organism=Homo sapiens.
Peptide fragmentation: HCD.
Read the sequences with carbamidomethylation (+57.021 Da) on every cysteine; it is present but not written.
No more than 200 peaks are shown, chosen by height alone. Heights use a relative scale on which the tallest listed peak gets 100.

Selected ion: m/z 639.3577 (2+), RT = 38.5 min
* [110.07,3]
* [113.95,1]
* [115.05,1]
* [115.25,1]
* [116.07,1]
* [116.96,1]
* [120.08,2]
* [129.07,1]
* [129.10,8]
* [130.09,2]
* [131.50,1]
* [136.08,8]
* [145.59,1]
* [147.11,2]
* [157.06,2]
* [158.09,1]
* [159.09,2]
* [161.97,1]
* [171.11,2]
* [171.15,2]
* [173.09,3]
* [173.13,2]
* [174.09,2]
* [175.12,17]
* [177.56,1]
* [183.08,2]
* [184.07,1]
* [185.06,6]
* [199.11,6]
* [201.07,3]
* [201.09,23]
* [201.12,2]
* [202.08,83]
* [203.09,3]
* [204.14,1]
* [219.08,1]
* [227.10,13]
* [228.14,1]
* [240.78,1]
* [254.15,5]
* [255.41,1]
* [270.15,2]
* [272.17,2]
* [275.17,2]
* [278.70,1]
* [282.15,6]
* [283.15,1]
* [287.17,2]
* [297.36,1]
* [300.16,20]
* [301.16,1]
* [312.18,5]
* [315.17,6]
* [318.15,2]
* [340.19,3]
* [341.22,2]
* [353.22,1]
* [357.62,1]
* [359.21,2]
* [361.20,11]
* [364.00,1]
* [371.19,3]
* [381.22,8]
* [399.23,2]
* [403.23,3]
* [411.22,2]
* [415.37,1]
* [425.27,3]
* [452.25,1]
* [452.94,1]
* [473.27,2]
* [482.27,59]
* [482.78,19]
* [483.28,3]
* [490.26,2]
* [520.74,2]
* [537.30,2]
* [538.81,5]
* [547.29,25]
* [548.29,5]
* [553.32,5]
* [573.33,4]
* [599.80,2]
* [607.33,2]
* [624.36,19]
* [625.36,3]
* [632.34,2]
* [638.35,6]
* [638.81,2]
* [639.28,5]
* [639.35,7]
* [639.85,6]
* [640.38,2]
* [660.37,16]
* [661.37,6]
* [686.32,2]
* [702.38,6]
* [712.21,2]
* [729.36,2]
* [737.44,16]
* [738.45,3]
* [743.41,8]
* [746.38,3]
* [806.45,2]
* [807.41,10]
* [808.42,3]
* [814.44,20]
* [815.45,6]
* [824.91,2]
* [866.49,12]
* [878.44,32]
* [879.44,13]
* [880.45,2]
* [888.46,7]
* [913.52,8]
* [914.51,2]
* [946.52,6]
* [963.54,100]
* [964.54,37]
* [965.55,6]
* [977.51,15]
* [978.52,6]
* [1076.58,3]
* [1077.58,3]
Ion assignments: y1 = 175.12 | y2 = 312.18 | y3 = 425.27 | y4 = 553.32 | y5 = 624.36 | y6 = 737.44 | y7 = 866.49 | y8 = 963.54 | y8 2+ = 482.27 | y9 2+ = 538.81 | b2 = 202.08 | b3 = 315.17 | y1-NH3 = 158.09 | y5-NH3 = 607.33 | y8-NH3 = 946.52 | y8-H2O 2+ = 473.27 | b2-H2O = 184.07 | b2-NH3 = 185.06 | a2 = 174.09 | a3 = 287.17 | precursor 2+ = 639.35 | internal-PE-CO = 199.11 | internal-PE = 227.10 | internal-NI = 228.14 | internal-IPE = 340.19 | internal-PEIA = 411.22 | immonium H = 110.07 | b2 13C = 203.09 | y8 2+ 13C = 482.78 | y8 2+ 13C2 = 483.28 | y5 13C = 625.36 | y6 13C = 738.45 | y8 13C = 964.54 | y8 13C2 = 965.55
Top candidate: SNIPEIAQLHR (prob. 0.99)
Modified residues: none; Molecular formula: C55H92N18O17; Monoisotopic mass: 1276.6888 Da; Mass error: +9.4 ppm; Backbone bonds with an ion: 9 of 10; Source protein: Pleckstrin homology domain-containing family G member 5 (PLEKHG5, O94827); Residues: 385-395; Observed mass: 1276.701 Da; Order taken from the database: S1-N2
Probably mixed in: EAVVAM(ox)IGSVER [z=2] - b2 = 201.09 | b3 = 300.16 | b4 = 399.23 | y3 = 403.23 | y5 = 547.29 | y6 = 660.37 | y7 = 807.41 | y8 = 878.44 | y9 = 977.51 | y10 = 1076.58